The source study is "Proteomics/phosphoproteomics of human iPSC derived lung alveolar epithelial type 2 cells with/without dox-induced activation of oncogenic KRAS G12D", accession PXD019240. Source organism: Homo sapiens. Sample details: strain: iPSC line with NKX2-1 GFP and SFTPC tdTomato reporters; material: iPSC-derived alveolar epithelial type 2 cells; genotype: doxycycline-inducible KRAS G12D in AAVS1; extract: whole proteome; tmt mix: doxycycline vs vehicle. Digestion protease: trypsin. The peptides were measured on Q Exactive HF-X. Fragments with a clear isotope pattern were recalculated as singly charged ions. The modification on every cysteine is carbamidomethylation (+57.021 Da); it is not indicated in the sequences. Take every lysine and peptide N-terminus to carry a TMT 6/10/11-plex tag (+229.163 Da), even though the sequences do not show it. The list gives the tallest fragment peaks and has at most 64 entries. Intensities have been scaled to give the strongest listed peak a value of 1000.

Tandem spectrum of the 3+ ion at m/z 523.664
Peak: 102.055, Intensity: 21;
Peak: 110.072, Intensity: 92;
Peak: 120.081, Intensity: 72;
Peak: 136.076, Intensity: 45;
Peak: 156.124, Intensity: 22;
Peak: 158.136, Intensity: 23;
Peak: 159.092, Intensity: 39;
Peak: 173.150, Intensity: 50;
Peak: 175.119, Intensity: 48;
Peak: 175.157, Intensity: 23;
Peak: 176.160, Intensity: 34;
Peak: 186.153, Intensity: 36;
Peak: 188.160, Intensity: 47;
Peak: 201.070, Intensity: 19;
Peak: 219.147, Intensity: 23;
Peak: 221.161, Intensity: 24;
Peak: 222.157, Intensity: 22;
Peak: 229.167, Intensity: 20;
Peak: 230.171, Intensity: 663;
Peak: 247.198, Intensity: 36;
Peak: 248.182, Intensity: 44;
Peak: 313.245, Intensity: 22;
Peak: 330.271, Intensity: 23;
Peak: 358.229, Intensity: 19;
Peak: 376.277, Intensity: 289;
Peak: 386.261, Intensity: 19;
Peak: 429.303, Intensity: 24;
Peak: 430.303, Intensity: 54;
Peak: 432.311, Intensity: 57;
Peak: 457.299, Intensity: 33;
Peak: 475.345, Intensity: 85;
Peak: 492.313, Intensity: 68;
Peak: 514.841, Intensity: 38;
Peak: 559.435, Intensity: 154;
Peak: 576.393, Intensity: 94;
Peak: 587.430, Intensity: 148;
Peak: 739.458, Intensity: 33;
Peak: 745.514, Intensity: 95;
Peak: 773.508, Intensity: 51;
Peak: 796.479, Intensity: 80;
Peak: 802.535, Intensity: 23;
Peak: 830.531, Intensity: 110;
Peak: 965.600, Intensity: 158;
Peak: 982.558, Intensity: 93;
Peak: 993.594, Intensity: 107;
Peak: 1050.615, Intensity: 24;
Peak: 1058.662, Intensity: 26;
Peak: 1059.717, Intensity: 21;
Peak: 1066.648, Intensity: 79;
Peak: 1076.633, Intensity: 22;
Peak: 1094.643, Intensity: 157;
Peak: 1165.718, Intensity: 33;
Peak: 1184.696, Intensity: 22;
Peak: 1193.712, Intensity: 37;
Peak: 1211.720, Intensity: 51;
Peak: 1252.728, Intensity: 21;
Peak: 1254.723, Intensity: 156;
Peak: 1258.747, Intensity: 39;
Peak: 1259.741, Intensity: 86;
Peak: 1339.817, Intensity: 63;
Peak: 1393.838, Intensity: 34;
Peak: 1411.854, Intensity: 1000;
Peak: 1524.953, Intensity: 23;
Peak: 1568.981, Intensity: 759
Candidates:
#1 KWGYTVK, probability 0.99
PTMs: only the fixed ones | Calculated mass: 1567.9695 Da | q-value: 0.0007 | Species: Homo sapiens | Measured neutral mass: 1567.970 Da
Fragment ions:
376.277 y1 +K
475.345 y2 +V
576.393 y3 +T
739.458 y4 +Y
796.479 y5 +G
982.558 y6 +W
587.430 b1 +K
773.508 b2 +W
830.531 b3 +G
993.594 b4 +Y
1094.643 b5 +T
1193.712 b6 +V
1076.633 b5-H2O
559.435 a1
745.514 a2
802.535 a3
965.600 a4
1066.648 a5
1165.718 a6
1568.981 parent
136.076 imm. Y
159.092 imm. W
230.171 whole tag